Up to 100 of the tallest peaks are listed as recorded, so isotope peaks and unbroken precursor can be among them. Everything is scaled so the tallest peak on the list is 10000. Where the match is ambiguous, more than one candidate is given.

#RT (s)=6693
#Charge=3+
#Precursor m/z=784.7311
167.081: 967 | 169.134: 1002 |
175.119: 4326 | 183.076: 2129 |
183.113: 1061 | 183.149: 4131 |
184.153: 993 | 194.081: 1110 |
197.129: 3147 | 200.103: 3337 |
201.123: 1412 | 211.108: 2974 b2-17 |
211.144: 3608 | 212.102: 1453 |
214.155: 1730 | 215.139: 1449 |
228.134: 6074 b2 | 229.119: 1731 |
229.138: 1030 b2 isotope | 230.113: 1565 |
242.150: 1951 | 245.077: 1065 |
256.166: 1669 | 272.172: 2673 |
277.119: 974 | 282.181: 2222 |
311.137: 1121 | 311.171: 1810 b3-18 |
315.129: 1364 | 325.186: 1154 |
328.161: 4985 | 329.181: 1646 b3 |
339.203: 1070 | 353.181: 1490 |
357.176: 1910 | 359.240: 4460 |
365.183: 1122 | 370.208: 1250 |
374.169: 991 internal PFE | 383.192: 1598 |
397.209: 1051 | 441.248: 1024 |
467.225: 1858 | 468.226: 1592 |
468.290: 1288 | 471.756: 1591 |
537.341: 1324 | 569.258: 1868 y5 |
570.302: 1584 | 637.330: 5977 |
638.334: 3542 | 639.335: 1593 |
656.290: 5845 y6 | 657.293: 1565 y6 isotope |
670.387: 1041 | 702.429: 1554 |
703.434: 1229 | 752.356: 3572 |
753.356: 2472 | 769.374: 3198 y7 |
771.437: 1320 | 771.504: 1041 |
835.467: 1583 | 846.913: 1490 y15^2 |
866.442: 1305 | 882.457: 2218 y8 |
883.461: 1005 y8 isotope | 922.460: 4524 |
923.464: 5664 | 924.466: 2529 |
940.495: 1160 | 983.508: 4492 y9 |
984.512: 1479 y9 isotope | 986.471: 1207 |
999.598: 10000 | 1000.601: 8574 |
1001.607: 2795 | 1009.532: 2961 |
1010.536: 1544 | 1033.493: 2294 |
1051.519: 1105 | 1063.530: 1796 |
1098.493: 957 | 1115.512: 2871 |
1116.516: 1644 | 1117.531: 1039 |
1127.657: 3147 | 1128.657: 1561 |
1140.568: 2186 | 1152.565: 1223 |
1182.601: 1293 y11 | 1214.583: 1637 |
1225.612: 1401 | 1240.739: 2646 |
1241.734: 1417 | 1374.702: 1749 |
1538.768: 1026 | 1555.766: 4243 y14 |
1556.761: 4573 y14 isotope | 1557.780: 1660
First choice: VQTLAFHPFEAQTLISGSYDK (0.99)
Precursor error: -3.5 ppm
Intensity explained: 21%
Bonds covered: 10 of 20
Organism: Dicentrarchus labrax
Neutral mass: 2351.171 Da

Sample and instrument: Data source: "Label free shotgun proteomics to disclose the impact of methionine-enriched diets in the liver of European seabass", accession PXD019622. The specimen is from Dicentrarchus labrax. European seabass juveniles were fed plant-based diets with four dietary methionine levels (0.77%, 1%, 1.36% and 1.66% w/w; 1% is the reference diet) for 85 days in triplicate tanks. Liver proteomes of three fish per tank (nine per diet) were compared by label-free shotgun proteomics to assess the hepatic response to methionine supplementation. The digest was prepared with trypsin. The experiment used Q Exactive as its mass spectrometer.